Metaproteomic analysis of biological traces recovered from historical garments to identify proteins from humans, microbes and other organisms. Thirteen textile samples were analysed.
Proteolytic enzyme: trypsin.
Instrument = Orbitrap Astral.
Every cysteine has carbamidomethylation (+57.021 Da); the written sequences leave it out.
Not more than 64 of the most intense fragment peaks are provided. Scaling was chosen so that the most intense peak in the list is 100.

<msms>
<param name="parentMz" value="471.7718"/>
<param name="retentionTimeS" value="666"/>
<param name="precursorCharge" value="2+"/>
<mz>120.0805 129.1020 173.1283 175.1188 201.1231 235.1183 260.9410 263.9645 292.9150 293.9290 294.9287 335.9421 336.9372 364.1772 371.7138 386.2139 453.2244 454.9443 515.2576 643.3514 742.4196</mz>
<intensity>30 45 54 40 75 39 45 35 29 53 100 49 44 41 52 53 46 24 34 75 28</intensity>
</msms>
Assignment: SLVKEPNR 99%
Modified residues: none
Formula: C40H71N13O13
Share of listed intensity explained: 42%
Backbone bonds with an ion: 5 of 7
Precursor neutral mass: 941.529 Da
Stretches of unproven order: S1-L2, P6-N7
Matched peaks: 173.1283 [a2]; 175.1188 [y1]; 201.1231 [b2]; 371.7138 [y6++]; 386.2139 [y3]; 515.2576 [y4]; 643.3514 [y5]; 742.4196 [y6]